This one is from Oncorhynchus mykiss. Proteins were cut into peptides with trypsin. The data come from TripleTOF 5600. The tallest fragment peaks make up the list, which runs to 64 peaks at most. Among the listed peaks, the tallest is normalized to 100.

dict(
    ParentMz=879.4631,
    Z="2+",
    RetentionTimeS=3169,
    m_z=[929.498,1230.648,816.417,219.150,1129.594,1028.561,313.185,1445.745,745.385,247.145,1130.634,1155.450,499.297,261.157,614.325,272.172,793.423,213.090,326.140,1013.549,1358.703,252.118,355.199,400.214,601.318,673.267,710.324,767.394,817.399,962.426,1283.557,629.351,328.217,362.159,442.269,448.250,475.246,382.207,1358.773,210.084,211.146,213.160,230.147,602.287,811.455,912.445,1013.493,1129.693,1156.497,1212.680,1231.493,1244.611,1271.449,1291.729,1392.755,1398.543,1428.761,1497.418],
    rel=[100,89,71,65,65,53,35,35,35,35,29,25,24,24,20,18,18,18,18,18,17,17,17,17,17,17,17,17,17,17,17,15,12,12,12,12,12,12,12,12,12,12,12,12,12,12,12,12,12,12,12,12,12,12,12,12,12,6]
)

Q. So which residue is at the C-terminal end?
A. It is arginine (R).

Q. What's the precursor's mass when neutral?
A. 1756.912 Da; that is (m/z − 1.00728) times 2.

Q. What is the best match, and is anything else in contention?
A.
1. LAQSQTTVLAMDQVPR (prob. 0.99)

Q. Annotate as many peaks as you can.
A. 213.160 is internal VL | 272.172 is y2 | 313.185 is b3 | 382.207 is b4-H2O | 400.214 is b4 | 499.297 is y4 | 614.325 is y5 | 816.417 is y7 | 912.445 is y8-NH3 | 929.498 is y8 | 1013.549 is b10 | 1028.561 is y9 | 1129.594 is y10 | 1230.648 is y11 | 1358.703 is y12 | 1445.745 is y13

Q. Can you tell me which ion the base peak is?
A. m/z 929.498 represents y8, namely the last 8 residues (LAMDQVPR), charge 1+.

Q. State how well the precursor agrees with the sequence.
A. The error is -1.4 ppm relative to the theoretical m/z of 879.4644.

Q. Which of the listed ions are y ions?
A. y2, y4, y5, y7, y8, y9, y10, y11, y12 and y13.